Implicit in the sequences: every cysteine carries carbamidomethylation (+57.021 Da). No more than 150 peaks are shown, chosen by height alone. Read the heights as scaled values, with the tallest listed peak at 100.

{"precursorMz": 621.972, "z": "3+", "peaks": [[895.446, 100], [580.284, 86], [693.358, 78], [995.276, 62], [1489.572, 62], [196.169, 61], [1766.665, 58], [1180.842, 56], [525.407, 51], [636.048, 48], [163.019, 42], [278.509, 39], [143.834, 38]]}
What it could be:
* AGPNSSDQIVAMLYQNR 0.60
Measured neutral mass: 1862.894 Da
Fragment annotation:
| m/z | ion |
|---|---|
| 580.284 | y4 |
| 693.358 | y5 |
| 895.446 | y7 |

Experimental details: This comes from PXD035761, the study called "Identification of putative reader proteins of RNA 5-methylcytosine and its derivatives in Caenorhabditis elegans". Origin (species): Caenorhabditis elegans. Conditions of this sample: material: whole worm lysate, RNA bait pulldown; time: gravid adult; medium: NGM plates with E. coli HB101. Enzyme used for proteolysis: trypsin. Instrument used: Q Exactive. Peaks come from MaxQuant's processed lists, in which most multiply charged fragments are given as 1+.